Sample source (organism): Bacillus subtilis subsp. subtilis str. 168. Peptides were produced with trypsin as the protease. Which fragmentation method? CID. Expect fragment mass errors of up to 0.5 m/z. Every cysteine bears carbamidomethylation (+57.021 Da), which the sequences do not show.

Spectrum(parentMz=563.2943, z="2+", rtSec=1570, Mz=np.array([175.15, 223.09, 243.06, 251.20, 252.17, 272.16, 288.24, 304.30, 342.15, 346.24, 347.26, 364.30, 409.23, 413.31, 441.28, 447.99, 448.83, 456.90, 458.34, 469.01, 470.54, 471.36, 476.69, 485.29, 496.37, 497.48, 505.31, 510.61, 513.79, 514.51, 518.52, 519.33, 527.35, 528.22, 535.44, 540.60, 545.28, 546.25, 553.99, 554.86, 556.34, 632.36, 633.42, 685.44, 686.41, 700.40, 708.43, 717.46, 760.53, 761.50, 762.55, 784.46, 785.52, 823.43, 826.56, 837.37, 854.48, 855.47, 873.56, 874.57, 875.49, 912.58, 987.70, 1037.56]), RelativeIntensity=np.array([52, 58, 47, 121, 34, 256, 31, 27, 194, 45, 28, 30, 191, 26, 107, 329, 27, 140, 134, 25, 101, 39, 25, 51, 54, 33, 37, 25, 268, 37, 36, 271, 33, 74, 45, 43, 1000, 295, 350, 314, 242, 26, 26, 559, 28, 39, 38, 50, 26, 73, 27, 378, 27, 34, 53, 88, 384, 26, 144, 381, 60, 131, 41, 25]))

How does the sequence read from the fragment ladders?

Precursor (2+) at m/z 563.2943: neutral mass 1124.574 Da.

y fragments, read from the C-terminus, starting with one water and one proton (19.018):
y1 175.15: +156.13 = R
y2 272.16: +97.01 = P
y3 409.23: +137.07 = H
y4 556.34: +147.11 = F
y5 685.44: +129.10 = E
y6 784.46: +99.02 = V
y7 912.58: +128.12 = K/Q
Interval from the last y ion to the full peptide (MH+): 213.00 = a gap (could be G + R, or N + V, in either order)

b ladder, starting at 1.007 for a proton, read from the N-terminus:
b? 342.15: +341.14 = a gap that this step does not resolve
b? 441.28: +99.13 = V
b? 717.46: +276.18 = a gap (could be E + F, or E + M(+15.99), or L/I + Y, in either order)
b? 854.48: +137.02 = H
Delta (MH+ - H2O - last b): 253.09 = a gap (could be P + R, in either order)

What the steps support is (213.00 Da)(K/Q)VEFHPR; they leave the rest open.

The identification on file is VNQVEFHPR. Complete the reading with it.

213.00 Da is VN, whose residues add up to 213.111.
Peptide mass: 1124.573 Da (calculated).

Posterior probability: 99%
What each peak is:
| m/z | ion |
|---|---|
| 175.15 | y1 |
| 272.16 | y2 |
| 409.23 | y3 |
| 556.34 | y4 |
| 685.44 | y5 |
| 784.46 | y6 |
| 912.58 | y7 |
| 456.90 | y7^2 |
| 513.79 | y8^2 |
| 342.15 | b3 |
| 441.28 | b4 |
| 717.46 | b6 |
| 854.48 | b7 |
| 447.99 | y7-18^2 |
| 700.40 | b6-17 |
| 837.37 | b7-17 |
| 413.31 | a4 |
| 553.99 | precursor-18^2 |
| 686.41 | y5 iso1 |
| 785.52 | y6 iso1 |
| 855.47 | b7 iso1 |